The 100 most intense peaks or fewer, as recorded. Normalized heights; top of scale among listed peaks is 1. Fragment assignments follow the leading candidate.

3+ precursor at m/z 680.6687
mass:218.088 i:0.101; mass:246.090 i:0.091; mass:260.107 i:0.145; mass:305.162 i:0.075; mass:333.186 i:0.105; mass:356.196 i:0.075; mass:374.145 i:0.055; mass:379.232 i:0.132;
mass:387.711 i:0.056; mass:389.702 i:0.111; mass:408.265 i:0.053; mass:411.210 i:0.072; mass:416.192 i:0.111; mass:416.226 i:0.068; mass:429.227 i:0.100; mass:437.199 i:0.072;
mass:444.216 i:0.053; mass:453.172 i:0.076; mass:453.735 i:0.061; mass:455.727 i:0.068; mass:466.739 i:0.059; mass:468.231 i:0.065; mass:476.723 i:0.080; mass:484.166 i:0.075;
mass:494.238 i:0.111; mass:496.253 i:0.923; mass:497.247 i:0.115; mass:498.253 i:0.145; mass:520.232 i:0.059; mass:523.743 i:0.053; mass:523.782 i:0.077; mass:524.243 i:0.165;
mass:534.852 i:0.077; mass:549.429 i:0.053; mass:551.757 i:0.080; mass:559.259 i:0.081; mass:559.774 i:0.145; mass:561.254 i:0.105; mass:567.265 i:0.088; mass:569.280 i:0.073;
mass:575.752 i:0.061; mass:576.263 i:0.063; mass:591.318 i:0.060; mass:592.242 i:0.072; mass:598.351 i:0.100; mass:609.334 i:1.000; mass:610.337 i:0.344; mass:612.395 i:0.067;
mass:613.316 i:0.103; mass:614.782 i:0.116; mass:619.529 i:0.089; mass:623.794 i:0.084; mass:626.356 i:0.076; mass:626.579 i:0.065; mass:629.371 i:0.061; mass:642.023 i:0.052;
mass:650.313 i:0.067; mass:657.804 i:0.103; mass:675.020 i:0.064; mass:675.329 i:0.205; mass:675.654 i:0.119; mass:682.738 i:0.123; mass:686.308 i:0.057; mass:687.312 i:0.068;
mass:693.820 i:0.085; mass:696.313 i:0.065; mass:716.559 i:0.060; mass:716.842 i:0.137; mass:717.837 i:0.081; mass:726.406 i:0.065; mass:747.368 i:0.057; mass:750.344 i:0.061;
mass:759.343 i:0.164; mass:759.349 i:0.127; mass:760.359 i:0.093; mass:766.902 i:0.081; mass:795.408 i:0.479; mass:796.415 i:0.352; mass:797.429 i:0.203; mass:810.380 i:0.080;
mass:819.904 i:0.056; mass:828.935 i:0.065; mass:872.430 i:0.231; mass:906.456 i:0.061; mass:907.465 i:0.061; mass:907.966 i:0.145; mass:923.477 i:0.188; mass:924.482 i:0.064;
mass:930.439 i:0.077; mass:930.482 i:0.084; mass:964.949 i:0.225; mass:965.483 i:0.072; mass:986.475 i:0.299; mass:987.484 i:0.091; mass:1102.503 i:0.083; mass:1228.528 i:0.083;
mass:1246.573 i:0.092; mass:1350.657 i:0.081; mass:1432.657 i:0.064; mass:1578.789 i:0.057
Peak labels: 333.186: y3, 496.253: y4, 609.334: y5, 795.408: y6, 923.477: y7, 759.343: b7, 872.430: b8, 986.475: b9, 559.259: b10^2+, 591.318: y5-H2O, 389.702: y6-NH3^2+, 906.456: y7-NH3, 453.735: y7-NH3^2+, 576.263: y9-NH3^2+, 1228.528: b11-NH3, 614.782: b11-NH3^2+, 610.337: y5 iso1, 796.415: y6 iso1, 907.465: y7-NH3 iso1, 924.482: y7 iso1, 987.484: b9 iso1
Best match: ADIRDMGLNMQWLYSAR
Match probability: 99%
Backbone bonds with an ion: 8 of 16; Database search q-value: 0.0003; Stretches of unproven order: A1-G7, S15-R17

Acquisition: The biological source of the sample is Ovis aries. Digestion protease: trypsin. The experiment used timsTOF Pro as its mass spectrometer.